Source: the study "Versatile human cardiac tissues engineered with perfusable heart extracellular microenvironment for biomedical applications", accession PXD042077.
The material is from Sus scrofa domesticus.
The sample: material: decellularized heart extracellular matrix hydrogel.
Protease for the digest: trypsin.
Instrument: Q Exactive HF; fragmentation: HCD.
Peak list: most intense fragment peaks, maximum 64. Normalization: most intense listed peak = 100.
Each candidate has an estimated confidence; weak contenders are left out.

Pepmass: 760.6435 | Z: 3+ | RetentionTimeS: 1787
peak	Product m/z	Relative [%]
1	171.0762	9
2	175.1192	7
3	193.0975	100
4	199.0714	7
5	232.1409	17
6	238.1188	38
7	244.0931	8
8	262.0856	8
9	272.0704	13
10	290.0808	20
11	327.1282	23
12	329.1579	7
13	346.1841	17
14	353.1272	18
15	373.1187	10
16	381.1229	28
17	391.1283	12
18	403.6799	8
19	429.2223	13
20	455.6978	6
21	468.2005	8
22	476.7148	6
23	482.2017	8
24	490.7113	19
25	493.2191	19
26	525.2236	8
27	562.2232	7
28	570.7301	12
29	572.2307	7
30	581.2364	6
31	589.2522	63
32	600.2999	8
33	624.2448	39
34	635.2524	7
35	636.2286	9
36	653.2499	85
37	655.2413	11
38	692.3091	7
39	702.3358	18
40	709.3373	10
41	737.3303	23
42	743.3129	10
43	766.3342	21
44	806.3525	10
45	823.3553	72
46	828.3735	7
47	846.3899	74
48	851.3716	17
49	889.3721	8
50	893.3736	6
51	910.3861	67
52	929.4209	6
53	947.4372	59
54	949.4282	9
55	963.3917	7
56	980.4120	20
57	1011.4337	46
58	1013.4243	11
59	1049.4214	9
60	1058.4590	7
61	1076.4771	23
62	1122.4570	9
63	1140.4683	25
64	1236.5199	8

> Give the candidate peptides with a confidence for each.
[+57.0215]-YC[+57.0215]KDINEC[+57.0215]ETSGIC[+57.0215]M[+15.9949]NGR
Probability: 0.85
Other possibilities: another sequence or form, probability 0.15

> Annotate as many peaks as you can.
193.0975 = a1, 653.2499 = y5, 846.3899 = y8-CH4SO, 823.3553 = y7, 910.3861 = y8, 589.2522 = y5-CH4SO, 947.4372 = y9-CH4SO, 1011.4337 = y9, 624.2448 = b4, 381.1229 = b2, 1140.4683 = y10, 1076.4771 = y10-CH4SO, 737.3303 = b5, 327.1282 = y5++, 766.3342 = y6, 290.0808 = internal EC[+57.0215], 980.4120 = b7, 493.2191 = y4, 490.7113 = b7++, 702.3358 = y6-CH4SO, 353.1272 = a2, 851.3716 = b6, 232.1409 = y2, 346.1841 = y3, 429.2223 = y4-CH4SO, 272.0704 = internal EC[+57.0215]-H2O, 391.1283 = internal C[+57.0215]ET, 570.7301 = b8++, 709.3373 = a5, 373.1187 = internal C[+57.0215]ET-H2O, 636.2286 = y5-NH3, 482.2017 = b7-NH3++, 244.0931 = internal NE, 262.0856 = internal M[+15.9949]N, 963.3917 = b7-NH3, 175.1192 = y1, 635.2524 = b9++, 329.1579 = y3-NH3, 455.6978 = y8++